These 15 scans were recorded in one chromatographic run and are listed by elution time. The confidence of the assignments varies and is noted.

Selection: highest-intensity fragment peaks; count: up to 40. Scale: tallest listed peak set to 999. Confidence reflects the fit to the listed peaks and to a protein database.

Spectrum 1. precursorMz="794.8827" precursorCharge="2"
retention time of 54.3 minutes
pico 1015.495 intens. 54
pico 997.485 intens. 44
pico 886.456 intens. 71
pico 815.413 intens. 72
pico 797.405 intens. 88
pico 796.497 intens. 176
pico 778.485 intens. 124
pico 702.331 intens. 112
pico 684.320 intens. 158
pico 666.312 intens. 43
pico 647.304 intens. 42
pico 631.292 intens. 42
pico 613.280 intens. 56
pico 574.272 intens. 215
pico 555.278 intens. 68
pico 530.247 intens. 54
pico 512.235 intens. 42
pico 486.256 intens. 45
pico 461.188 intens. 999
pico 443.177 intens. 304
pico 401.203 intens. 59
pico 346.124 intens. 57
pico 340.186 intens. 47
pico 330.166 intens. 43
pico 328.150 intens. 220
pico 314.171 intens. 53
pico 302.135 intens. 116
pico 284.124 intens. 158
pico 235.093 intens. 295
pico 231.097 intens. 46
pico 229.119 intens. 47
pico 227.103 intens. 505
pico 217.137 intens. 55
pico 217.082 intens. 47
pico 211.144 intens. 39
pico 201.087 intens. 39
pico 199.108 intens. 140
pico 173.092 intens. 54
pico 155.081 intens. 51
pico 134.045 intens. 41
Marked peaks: 134.045 = y_1; 235.093 = y_2; 461.188 = y_4; 574.272 = y_5; 173.092 = b_2; 302.135 = b_3; 401.203 = b_4; 530.247 = b_5; 631.292 = b_6; 702.331 = b_7; 815.413 = b_8; 886.456 = b_9; 1015.495 = b_10; 217.082 = y_2-H2O; 346.124 = y_3-H2O; 443.177 = y_4-H2O; 155.081 = b_2-H2O; 284.124 = b_3-H2O; 512.235 = b_5-H2O; 613.280 = b_6-H2O; 684.320 = b_7-H2O; 797.405 = b_8-H2O; 997.485 = b_10-H2O; 199.108 = internal PE-CO; 201.087 = internal AE; 211.144 = internal LP; 227.103 = internal PE; 229.119 = internal EV; 231.097 = internal TE; 314.171 = internal IAE; 328.150 = internal PET; 330.166 = internal TEV; 340.186 = internal ELP
Suggested sequence: ATEVETAIAELPETD
Est. probability: 0.99
Runners-up: -
Error: -0.5 ppm
Share of listed intensity explained: 89%
Protein match: Polyribonucleotide nucleotidyltransferase (pnp, P72659)

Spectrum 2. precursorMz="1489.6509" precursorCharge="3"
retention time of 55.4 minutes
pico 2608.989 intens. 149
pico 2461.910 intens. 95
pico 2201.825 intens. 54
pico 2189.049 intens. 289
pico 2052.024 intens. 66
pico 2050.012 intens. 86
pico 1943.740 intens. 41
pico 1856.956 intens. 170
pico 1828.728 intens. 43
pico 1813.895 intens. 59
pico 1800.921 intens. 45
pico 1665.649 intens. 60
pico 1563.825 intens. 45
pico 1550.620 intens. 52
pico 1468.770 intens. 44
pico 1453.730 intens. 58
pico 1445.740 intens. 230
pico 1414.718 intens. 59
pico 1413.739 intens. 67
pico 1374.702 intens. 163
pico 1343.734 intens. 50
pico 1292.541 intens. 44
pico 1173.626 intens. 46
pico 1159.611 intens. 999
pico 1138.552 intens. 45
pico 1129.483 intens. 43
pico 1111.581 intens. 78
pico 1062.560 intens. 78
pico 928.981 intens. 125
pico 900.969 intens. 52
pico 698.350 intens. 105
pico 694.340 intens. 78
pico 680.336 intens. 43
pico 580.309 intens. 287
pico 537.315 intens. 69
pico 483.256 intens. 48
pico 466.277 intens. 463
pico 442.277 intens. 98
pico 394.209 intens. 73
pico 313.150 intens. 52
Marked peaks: 466.277 = y_4; 537.315 = y_5; 483.256 = y_9 2+; 1062.560 = y_10; 1159.611 = y_11; 580.309 = y_11 2+; 1374.702 = y_13; 1445.740 = y_14; 1856.956 = y_18; 928.981 = y_18 2+; 1129.483 = b_10; 1292.541 = b_11; 1550.620 = b_13; 1665.649 = b_14; 1828.728 = b_15; 1943.740 = b_16; 2201.825 = b_18; 2461.910 = b_20; 2608.989 = b_21; 313.150 = internal PQS; 394.209 = internal QPPA
Suggested sequence: DFVGISEHDEYEEDYDEEMEFPQSVASQPPAEEVAPPPR at M+2
Est. probability: 0.90
Runners-up: -
Share of listed intensity explained: 70%
Protein match: Cell division protein SepF (sepF, P73376)

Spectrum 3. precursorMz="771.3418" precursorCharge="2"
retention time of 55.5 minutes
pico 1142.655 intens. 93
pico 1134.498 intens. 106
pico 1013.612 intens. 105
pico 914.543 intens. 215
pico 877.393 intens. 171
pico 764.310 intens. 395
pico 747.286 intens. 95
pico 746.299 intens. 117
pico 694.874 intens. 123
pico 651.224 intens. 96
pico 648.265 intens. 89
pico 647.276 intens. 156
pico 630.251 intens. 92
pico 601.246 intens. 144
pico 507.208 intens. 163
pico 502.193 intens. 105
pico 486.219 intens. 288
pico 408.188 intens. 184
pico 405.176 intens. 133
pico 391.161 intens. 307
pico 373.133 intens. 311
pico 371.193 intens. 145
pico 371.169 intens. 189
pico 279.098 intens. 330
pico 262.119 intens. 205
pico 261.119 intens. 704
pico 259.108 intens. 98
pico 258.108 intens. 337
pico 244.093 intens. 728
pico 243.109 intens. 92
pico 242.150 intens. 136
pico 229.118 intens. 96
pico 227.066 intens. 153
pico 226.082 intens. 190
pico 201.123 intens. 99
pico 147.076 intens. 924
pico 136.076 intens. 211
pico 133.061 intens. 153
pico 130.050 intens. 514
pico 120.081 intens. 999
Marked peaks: 147.076 = y_1; 261.119 = y_2; 408.188 = y_3; 279.098 = b_2; 507.208 = b_4; 764.310 = b_6; 877.393 = b_7; 1134.498 = b_9; 130.050 = y_1-NH3; 243.109 = y_2-H2O; 244.093 = y_2-NH3; 391.161 = y_3-NH3; 647.276 = y_5-H2O; 648.265 = y_5-NH3; 746.299 = b_6-H2O; 747.286 = b_6-NH3; 201.123 = internal DI-CO; 229.118 = internal DI; 242.150 = internal IQ; 258.108 = internal QE; 262.119 = internal FN; 371.193 = internal QEI; 373.133 = internal N[Deamidated]QE; 405.176 = internal QEF; 486.219 = internal IN[Deamidated]QE; 120.081 = Imm-F; 136.076 = Imm-Y
Suggested sequence: YDIN[Deamidated]QEIQEFNQ
Est. probability: 0.95
Runners-up: -
Error: +0.6 ppm
Share of listed intensity explained: 82%
Protein match: Cytochrome b559 subunit alpha (psbE, P09190)

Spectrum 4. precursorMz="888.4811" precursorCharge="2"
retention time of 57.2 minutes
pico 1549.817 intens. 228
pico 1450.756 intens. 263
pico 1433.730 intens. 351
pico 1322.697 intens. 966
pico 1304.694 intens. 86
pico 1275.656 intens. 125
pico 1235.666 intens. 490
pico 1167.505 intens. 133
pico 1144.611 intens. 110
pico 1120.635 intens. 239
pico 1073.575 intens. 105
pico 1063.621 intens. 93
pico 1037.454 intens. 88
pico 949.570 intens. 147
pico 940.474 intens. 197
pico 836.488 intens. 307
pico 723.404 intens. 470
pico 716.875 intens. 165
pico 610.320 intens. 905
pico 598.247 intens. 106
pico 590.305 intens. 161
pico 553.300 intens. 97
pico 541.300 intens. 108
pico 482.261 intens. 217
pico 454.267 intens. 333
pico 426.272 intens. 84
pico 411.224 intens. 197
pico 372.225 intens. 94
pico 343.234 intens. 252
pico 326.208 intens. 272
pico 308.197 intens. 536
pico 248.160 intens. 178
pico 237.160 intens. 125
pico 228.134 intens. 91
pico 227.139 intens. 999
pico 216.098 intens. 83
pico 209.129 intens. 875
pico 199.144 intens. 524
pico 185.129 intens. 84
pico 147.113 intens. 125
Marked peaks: 590.305 = y_5; 1073.575 = y_9; 1144.611 = y_10; 1275.656 = y_11; 1322.697 = b_13-NH3
Suggested sequence: LITTAMALQELGPNFR at M+1
Est. probability: 0.70
Runners-up: -

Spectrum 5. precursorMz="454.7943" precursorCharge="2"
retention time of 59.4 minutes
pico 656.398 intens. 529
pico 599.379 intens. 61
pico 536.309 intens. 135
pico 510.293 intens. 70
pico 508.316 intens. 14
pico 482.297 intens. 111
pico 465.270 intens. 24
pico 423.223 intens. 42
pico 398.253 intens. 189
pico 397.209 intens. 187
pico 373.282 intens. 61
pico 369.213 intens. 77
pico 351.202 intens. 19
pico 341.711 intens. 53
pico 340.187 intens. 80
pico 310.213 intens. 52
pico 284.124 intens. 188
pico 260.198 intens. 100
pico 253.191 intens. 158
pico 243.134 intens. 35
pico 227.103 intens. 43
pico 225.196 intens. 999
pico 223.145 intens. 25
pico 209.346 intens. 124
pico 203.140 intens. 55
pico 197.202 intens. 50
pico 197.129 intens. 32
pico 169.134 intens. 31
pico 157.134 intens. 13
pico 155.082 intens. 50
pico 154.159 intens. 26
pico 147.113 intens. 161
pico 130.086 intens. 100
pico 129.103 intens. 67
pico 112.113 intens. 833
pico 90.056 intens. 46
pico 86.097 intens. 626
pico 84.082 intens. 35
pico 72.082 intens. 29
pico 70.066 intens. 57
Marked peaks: 147.113 = y_1; 260.198 = y_2; 373.282 = y_3; 599.379 = y_5; 656.398 = y_6; 253.191 = b_2; 310.213 = b_3; 536.309 = b_5; 129.103 = y_1-H2O; 130.086 = y_1-NH3; 112.113 = a_1; 225.196 = a_2; 508.316 = a_5; 155.082 = internal GP; 227.103 = internal PE; 243.134 = internal EL; 284.124 = internal GPE; 340.187 = internal PEL; 397.209 = internal LGPE; 70.066 = Imm-P; 84.082 = Imm-K-NH3; 86.097 = Imm-L/I
Suggested sequence: [Delta:H(2)C(2)]-LLGPELIK
Est. probability: 0.85
Runners-up: -
Error: -0.2 ppm
Share of listed intensity explained: 82%
Protein match: ATP synthase subunit b' (atpF2, P27183)

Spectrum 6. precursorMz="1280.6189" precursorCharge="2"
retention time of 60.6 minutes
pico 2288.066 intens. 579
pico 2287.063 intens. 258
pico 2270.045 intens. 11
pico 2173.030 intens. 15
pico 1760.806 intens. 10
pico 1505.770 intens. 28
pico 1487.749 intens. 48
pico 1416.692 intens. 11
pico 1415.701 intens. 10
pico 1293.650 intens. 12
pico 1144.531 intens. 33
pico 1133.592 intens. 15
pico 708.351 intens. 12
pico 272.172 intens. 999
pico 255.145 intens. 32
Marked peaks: 272.172 = y_2; 1415.701 = y_12; 708.351 = y_12 2+; 2287.063 = b_20; 255.145 = y_2-NH3; 2270.045 = b_20-NH3; 1416.692 = y_12 isotope; 2288.066 = b_20 isotope
Suggested sequence: GYISPYFVTDAERMEAVLEDPR at M+2
Est. probability: 0.60
Runners-up: -

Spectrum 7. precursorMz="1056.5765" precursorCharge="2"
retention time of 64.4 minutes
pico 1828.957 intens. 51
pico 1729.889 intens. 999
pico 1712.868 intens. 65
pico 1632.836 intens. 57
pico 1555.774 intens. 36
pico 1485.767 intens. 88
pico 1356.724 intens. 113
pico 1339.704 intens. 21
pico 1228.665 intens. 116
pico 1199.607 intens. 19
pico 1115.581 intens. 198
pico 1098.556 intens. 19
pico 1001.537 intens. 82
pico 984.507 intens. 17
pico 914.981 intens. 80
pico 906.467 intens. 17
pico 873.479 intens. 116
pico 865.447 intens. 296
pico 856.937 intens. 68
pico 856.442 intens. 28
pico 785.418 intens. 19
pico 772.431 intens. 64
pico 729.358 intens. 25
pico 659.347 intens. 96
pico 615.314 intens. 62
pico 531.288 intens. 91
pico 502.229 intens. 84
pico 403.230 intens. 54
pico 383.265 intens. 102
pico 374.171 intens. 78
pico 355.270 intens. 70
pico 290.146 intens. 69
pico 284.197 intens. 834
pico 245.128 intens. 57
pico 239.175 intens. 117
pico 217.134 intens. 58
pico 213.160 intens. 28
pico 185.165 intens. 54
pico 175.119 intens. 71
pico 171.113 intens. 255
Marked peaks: 175.119 = y_1; 290.146 = y_2; 403.230 = y_3; 531.288 = y_4; 659.347 = y_5; 772.431 = y_6; 873.479 = y_7; 1001.537 = y_8; 1115.581 = y_9; 1228.665 = y_10; 1356.724 = y_11; 1485.767 = y_12; 1632.836 = y_13; 1729.889 = y_14; 865.447 = y_14 2+; 1828.957 = y_15; 914.981 = y_15 2+; 171.113 = b_2; 284.197 = b_3; 383.265 = b_4; 984.507 = y_8-NH3; 1098.556 = y_9-NH3; 1339.704 = y_11-NH3; 1712.868 = y_14-NH3; 856.937 = y_14-NH3 2+; 906.467 = y_15-NH3 2+; 355.270 = a_4; 185.165 = internal VI-CO; 213.160 = internal VI; 217.134 = internal PF-CO; 245.128 = internal PF; 374.171 = internal PFE; 502.229 = internal PFEQ; 615.314 = internal PFEQL; 729.358 = internal PFEQLN
Suggested sequence: AVIVPFEQLNQTLQQIN[Deamidated]R
Est. probability: 0.99
Runners-up: -
Error: +0.4 ppm
Share of listed intensity explained: 95%
Protein match: Phycobilisome 32.1 kDa linker polypeptide, phycocyanin-associated, rod 1 (cpcC1, P73203)

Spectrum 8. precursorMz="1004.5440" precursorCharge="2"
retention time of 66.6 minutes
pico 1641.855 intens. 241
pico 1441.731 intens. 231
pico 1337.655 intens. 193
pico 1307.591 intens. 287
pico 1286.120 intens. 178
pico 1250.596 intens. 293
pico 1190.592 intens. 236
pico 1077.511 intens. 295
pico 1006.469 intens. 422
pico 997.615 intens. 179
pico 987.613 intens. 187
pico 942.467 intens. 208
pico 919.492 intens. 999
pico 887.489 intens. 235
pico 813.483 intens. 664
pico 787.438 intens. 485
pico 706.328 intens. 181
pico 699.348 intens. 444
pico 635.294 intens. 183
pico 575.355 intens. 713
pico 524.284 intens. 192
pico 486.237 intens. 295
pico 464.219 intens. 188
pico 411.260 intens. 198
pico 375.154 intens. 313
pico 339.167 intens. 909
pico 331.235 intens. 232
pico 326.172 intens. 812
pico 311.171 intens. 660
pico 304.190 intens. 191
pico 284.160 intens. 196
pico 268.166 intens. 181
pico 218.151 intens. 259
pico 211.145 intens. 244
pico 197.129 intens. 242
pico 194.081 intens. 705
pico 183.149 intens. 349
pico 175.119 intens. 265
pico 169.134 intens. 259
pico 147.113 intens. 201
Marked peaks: 175.119 = y_1; 813.483 = y_7; 1441.731 = y_13; 1641.855 = y_15; 919.492 = y_17 2+; 268.166 = b_3; 887.489 = y_17-CH4SO 2+
Suggested sequence: GIPVSLN[Ammonia-loss]GVM[Oxidation]LDPVTLVER
Est. probability: 0.35
Runners-up: -

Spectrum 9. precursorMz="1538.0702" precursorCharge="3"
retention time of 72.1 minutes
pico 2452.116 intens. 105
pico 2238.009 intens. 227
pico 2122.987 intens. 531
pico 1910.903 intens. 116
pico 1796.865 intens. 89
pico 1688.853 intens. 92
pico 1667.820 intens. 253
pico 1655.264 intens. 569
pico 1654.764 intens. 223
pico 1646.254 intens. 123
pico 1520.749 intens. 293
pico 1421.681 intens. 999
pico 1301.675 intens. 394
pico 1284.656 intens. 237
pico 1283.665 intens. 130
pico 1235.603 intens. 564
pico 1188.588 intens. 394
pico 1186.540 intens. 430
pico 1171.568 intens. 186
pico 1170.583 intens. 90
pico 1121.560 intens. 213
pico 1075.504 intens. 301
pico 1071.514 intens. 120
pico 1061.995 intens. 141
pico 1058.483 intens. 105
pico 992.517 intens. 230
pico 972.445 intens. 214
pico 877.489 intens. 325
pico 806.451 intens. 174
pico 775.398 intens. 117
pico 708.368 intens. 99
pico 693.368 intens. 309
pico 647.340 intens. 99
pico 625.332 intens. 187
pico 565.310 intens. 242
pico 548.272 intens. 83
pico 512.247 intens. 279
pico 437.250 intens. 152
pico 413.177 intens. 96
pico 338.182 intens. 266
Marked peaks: 338.182 = y_2; 437.250 = y_3; 565.310 = y_4; 693.368 = y_5; 806.451 = y_6; 877.489 = y_7; 992.517 = y_8; 1121.560 = y_9; 1235.603 = y_10; 1421.681 = y_11; 1520.749 = y_12; 1667.820 = y_13; 1796.865 = y_14; 1910.903 = y_15; 2122.987 = y_17; 1061.995 = y_17 2+; 2238.009 = y_18; 2452.116 = y_20; 1654.764 = y_28 2+; 548.272 = b_5; 647.340 = b_6; 775.398 = b_7; 1075.504 = b_10; 1188.588 = b_11; 1301.675 = b_12; 1646.254 = y_28-NH3 2+; 1058.483 = b_10-NH3; 1170.583 = b_11-H2O; 1171.568 = b_11-NH3; 1283.665 = b_12-H2O; 1284.656 = b_12-NH3; 413.177 = internal PSNN; 512.247 = internal PSNNV; 625.332 = internal PSNNVL; 1655.264 = y_28 2+ isotope
Suggested sequence: IFSAEVQGNELIPSNNVLTMDVDPDNEFVWNEDALQQVYR at M+3
Est. probability: 0.98
Runners-up: -
Share of listed intensity explained: 90%
Protein match: NAD(P)H-quinone oxidoreductase subunit M (ndhM, P74338)

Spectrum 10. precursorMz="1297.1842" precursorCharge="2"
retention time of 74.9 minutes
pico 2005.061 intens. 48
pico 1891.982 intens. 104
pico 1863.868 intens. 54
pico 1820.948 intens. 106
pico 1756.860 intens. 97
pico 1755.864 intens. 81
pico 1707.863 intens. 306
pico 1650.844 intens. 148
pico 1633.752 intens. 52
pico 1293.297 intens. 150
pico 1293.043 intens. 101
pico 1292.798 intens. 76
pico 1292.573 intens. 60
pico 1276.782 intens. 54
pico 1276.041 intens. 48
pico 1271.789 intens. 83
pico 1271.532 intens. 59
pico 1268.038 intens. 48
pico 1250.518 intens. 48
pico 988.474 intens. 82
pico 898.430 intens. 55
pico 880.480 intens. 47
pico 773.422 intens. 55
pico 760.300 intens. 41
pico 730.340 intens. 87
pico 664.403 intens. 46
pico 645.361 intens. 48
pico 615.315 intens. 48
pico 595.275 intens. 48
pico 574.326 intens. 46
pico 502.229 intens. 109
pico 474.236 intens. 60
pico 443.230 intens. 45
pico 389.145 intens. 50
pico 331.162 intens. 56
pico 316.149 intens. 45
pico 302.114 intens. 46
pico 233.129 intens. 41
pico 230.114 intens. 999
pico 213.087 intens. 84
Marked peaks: 664.403 = y_6; 880.480 = y_8; 1650.844 = y_15; 1707.863 = y_16; 1820.948 = y_17; 1891.982 = y_18; 2005.061 = y_19; 773.422 = b_8; 574.326 = internal PYSII; 645.361 = internal PYSIIA
Suggested sequence: GAPYSIIALGPQTAEMITDLGAIYK
Est. probability: 0.90
Runners-up: -
Error: +1.1 ppm
Share of listed intensity explained: 25%
Protein match: Photosystem II assembly lipoprotein Ycf48 (ycf48, P73069)

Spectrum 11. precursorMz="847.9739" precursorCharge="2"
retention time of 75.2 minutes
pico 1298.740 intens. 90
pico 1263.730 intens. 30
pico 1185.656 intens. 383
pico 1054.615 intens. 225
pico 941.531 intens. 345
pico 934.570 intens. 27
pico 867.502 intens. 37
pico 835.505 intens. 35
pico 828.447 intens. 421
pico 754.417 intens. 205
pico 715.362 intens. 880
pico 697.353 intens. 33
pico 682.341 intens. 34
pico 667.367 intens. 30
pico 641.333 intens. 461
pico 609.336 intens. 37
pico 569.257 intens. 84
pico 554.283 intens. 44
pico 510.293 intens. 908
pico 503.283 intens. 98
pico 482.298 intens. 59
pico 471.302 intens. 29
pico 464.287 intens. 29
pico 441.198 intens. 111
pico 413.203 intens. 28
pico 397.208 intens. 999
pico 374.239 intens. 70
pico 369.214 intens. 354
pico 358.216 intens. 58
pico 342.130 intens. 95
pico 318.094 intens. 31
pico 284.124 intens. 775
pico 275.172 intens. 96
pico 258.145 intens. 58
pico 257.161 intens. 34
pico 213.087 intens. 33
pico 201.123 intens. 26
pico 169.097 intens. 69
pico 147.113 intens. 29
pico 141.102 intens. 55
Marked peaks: 147.113 = y_1; 275.172 = y_2; 374.239 = y_3; 503.283 = y_4; 715.362 = y_6; 828.447 = y_7; 941.531 = y_8; 1054.615 = y_9; 1185.656 = y_10; 1298.740 = y_11; 169.097 = b_2; 284.124 = b_3; 397.208 = b_4; 510.293 = b_5; 641.333 = b_6; 754.417 = b_7; 867.502 = b_8; 257.161 = y_2-H2O; 258.145 = y_2-NH3; 697.353 = y_6-H2O; 141.102 = a_2; 369.214 = a_4; 482.298 = a_5; 213.087 = internal PD; 342.130 = internal PDE; 358.216 = internal LIM; 441.198 = internal PDEV; 471.302 = internal LIMI; 569.257 = internal PDEVQ
Suggested sequence: [Delta:H(2)C(2)]-AADLIMILLPDEVQK
Est. probability: 0.90
Runners-up: -
Error: +0.5 ppm
Share of listed intensity explained: 95%
Protein match: Ketol-acid reductoisomerase (NADP(+)) (ilvC, P29107)

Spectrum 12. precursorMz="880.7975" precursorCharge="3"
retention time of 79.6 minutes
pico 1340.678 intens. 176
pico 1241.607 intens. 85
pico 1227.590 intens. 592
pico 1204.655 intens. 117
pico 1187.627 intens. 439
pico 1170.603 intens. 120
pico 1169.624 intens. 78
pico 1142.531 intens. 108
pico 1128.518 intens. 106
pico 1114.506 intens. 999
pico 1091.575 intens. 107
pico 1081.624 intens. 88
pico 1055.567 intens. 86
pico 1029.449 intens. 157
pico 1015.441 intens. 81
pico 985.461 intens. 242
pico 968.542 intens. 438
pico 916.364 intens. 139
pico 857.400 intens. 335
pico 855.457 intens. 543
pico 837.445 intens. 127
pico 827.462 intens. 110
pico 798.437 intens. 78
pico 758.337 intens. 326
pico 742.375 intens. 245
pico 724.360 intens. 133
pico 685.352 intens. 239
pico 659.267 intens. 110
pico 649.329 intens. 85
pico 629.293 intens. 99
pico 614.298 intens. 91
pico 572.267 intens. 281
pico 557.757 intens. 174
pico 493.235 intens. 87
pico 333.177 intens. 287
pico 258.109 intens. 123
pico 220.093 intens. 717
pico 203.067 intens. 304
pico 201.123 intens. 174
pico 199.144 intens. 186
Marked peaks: 220.093 = y_2; 333.177 = y_3; 1187.627 = y_12; 199.144 = b_2; 629.293 = b_5; 758.337 = b_6; 857.400 = b_7; 985.461 = b_8; 1114.506 = b_9; 1227.590 = b_10; 1340.678 = b_11; 203.067 = y_2-NH3; 1169.624 = y_12-H2O; 1170.603 = y_12-NH3; 201.123 = internal LS; 258.109 = internal QE; 572.267 = internal PSTTGQ
Suggested sequence: VVWDEEVQELILPSTTGQLGILSN
Est. probability: 0.90
Runners-up: -
Error: +0.5 ppm
Share of listed intensity explained: 61%
Protein match: ATP synthase epsilon chain (atpC, P26533)

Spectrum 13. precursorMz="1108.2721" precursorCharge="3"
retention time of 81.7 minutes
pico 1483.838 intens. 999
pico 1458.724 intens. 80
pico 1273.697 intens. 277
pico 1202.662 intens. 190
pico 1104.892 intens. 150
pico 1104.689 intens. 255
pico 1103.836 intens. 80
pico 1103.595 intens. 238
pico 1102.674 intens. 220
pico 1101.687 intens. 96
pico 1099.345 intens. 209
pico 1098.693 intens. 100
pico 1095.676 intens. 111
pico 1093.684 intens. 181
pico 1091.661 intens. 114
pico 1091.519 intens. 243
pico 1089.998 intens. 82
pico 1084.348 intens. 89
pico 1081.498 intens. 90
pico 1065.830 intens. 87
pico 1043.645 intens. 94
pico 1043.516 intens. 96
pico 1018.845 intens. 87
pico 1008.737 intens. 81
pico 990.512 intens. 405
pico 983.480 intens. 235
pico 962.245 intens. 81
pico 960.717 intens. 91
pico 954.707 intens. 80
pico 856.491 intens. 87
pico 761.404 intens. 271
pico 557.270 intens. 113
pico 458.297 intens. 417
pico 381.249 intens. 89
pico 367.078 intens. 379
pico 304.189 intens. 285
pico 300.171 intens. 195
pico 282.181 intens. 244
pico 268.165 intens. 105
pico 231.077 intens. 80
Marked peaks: 458.297 = y_4; 761.404 = y_7; 990.512 = y_9; 1103.595 = y_10; 1202.662 = y_11; 1273.697 = y_12; 1483.838 = y_14; 300.171 = b_2; 557.270 = b_4; 983.480 = b_8; 1458.724 = b_12; 268.165 = internal PGL; 282.181 = internal PLA; 381.249 = internal PGLL
Suggested sequence: LWEQPSEIFLQSPGLLPLAVLTQTSDPTLK at M+1
Est. probability: 0.90
Runners-up: -
Share of listed intensity explained: 52%
Protein match: Slr5118 protein (slr5118, Q6ZEL2)

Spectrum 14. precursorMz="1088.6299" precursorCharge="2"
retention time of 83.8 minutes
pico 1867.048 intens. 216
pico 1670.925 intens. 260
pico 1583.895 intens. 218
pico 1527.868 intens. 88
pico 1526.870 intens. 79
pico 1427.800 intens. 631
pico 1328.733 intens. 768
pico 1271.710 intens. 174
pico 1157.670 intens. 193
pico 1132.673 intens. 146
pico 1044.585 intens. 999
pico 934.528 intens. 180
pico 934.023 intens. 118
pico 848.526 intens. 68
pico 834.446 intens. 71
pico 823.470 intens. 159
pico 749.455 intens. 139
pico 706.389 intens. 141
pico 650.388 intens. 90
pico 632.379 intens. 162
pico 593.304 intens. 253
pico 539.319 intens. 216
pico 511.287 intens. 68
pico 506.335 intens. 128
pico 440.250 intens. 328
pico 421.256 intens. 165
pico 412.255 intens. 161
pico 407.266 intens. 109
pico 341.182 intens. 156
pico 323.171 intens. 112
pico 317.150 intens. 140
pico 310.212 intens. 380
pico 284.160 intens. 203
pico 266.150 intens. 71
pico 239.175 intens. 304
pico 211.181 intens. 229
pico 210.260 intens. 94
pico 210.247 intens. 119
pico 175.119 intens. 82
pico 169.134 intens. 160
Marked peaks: 175.119 = y_1; 421.256 = y_3; 593.304 = y_5; 706.389 = y_6; 834.446 = y_7; 1044.585 = y_9; 1157.670 = y_10; 1271.710 = y_11; 1328.733 = y_12; 1427.800 = y_13; 1526.870 = y_14; 1583.895 = y_15; 1670.925 = y_16; 1867.048 = y_18; 934.023 = y_18 2+; 239.175 = b_2; 310.212 = b_3; 407.266 = b_4; 506.335 = b_5; 650.388 = b_7; 749.455 = b_8; 848.526 = b_9; 1132.673 = b_12; 632.379 = b_7-H2O; 211.181 = a_2; 266.150 = internal PVS-H2O; 284.160 = internal PVS; 341.182 = internal PVSG; 412.255 = internal LQIG; 440.250 = internal PVSGV; 539.319 = internal PVSGVV; 934.528 = y_18 2+ isotope; 1527.868 = y_14 isotope
Suggested sequence: [Delta:H(2)C(2)]-VLAPVSGVVGNLPLQIGDFVR
Est. probability: 0.85
Runners-up: -
Error: +1.7 ppm
Share of listed intensity explained: 90%
Protein match: Sll0180 protein (sll0180, Q55776)

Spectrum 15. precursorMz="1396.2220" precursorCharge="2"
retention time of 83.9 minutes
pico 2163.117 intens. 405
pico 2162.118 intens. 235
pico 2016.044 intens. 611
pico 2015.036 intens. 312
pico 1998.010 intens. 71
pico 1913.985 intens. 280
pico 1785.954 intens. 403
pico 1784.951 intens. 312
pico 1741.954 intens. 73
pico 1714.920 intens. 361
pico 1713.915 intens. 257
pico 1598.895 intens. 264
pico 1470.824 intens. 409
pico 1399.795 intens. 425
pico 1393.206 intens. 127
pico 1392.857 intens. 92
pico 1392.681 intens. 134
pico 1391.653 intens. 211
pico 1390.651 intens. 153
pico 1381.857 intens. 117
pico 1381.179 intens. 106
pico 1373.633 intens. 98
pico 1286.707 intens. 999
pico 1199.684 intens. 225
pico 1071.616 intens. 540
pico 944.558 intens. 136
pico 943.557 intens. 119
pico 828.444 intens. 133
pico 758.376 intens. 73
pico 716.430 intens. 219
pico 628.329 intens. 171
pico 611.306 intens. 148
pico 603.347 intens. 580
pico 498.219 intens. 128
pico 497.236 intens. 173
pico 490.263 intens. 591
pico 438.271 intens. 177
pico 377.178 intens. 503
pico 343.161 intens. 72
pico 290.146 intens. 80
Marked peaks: 290.146 = y_2; 377.178 = y_3; 490.263 = y_4; 603.347 = y_5; 716.430 = y_6; 943.557 = y_8; 1071.616 = y_10; 1199.684 = y_11; 1286.707 = y_12; 1399.795 = y_13; 1470.824 = y_14; 1598.895 = y_15; 1713.915 = y_16; 1784.951 = y_17; 1913.985 = y_18; 2015.036 = y_19; 2162.118 = y_20; 628.329 = b_6; 1390.651 = b_13; 1998.010 = y_19-NH3; 497.236 = b_5-H2O; 498.219 = b_5-NH3; 611.306 = b_6-NH3; 758.376 = b_7-NH3; 1373.633 = b_13-NH3; 343.161 = internal LDN; 944.558 = y_8 isotope; 1391.653 = b_13 isotope; 1714.920 = y_16 isotope; 1785.954 = y_17 isotope; 2016.044 = y_19 isotope; 2163.117 = y_20 isotope
Suggested sequence: TALDNLFTEADQAISQGANLIILSDR at M+2
Est. probability: 0.99
Runners-up: -
Share of listed intensity explained: 91%
Protein match: Ferredoxin-dependent glutamate synthase 1 (gltB, P55037)

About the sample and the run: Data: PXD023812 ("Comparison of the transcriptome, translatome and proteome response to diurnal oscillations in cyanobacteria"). The sample was sourced from Synechocystis sp. PCC 6803 substr. GT-I. Sample conditions: strain: PCC 6803 substrain GT-I; material: cells; medium: BG-11; setting: turbidostat photobioreactor, artificial day-night light regime, 7% CO2. Digestion was done with trypsin. Peptides were fragmented with HCD and the spectra were recorded on Q Exactive HF.